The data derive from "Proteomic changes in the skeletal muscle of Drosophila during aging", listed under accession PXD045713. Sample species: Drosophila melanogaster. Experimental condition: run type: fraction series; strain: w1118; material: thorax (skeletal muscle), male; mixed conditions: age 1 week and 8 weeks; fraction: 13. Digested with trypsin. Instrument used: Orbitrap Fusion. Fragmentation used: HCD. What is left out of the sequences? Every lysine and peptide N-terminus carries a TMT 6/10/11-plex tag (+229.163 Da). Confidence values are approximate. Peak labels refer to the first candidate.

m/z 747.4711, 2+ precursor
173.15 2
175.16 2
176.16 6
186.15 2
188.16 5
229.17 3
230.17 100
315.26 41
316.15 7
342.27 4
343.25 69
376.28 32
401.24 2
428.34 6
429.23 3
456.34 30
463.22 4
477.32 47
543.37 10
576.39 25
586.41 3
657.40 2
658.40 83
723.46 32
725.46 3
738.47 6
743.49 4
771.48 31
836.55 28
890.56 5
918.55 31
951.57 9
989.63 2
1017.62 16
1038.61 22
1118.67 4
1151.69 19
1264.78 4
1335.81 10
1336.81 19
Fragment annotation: 376.28 y1+, 477.32 y2+, 576.39 y3+, 723.46 y4+, 836.55 y5+, 951.57 y6+, 1038.61 y7+, 1151.69 y8+, 343.25 b1+, 456.34 b2+, 543.37 b3+, 658.40 b4+, 771.48 b5+, 918.55 b6+, 1017.62 b7+, 1118.67 b8+, 315.26 a1+, 428.34 a2+, 743.49 a5+, 890.56 a6+, 989.63 a7+, 738.47 parent-H2O++, 316.15 int ISD, 429.23 int ISDI, 463.22 int SDIF, 230.17 cleaved tag
Putative peptide: IISDIFVTK (almost certain)
PTMs: only the fixed ones
Mass error: +0.4 ppm
Bond coverage: 8 of 8
From protein: IST1 homolog (Ist1, Q9VRY6)
Precursor neutral mass: 1492.928 Da
Residues whose order the peaks leave open: none